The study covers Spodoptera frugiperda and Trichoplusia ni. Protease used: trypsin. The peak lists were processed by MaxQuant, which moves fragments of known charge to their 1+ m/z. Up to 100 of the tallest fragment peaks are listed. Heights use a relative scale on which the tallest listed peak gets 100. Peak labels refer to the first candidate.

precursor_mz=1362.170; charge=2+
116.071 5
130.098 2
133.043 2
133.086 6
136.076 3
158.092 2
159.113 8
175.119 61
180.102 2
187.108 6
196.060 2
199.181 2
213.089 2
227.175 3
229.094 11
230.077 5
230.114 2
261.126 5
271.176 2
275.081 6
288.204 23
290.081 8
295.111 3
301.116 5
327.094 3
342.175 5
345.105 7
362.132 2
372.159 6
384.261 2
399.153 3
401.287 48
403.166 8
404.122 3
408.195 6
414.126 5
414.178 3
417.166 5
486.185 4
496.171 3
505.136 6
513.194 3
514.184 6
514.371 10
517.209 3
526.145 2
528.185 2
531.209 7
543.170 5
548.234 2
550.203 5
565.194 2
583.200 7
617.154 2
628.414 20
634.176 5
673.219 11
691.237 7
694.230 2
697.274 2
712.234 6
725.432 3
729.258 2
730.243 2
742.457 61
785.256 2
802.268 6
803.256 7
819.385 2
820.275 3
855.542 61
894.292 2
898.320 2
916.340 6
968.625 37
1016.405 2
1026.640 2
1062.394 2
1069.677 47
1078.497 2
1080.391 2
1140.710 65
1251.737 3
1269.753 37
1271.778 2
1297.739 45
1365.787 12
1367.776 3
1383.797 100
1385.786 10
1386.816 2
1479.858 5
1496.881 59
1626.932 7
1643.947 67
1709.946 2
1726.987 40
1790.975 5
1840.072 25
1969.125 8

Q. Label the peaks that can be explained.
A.
mz,ion
133.043,Imm-C(cam)
158.092,y1-NH3
159.113,a2
175.119,y1
187.108,b2
199.181,int LL-CO
227.175,int LL
229.094,int NN
230.077,int DN
261.126,int LM(+15.99)
271.176,y2-NH3
275.081,int NC(+57.02)
288.204,y2
290.081,int C(+57.02)E
295.111,int M(+15.99)F
342.175,int LNN
345.105,int DDN
384.261,y3-NH3
399.153,b4-H2O
401.287,y3
403.166,int C(+57.02)EL
404.122,int NC(+57.02)E
408.195,int LM(+15.99)F
417.166,b4
505.136,int DDNC(+57.02)
513.194,b5-H2O
514.184,b5-NH3
514.371,y4
517.209,int NC(+57.02)EL
531.209,b5
550.203,int C(+57.02)ELM(+15.99)
628.414,y5
673.219,b6-H2O
691.237,b6
725.432,y6-NH3
742.457,y6
802.268,b7-H2O
803.256,b7-NH3
820.275,b7
855.542,y7
916.340,b8-NH3
968.625,y8
1016.405,b9-CH4SO
1062.394,b9-H2O
1069.677,y9
1080.391,b9
1140.710,y10
1251.737,y11-H2O
1269.753,y11
1365.787,y12-H2O
1383.797,y12
1479.858,y13-NH3
1496.881,y13
1626.932,y14-NH3
1643.947,y14
1726.987,y15-CH4SO
1790.975,y15
1840.072,y16-CH4SO

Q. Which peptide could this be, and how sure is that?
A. SVDDNC(+57.02)ELM(+15.99)FLNEATLLNNILIR (0.99)

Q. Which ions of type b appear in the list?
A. b2, b4, b5, b6, b7 and b9.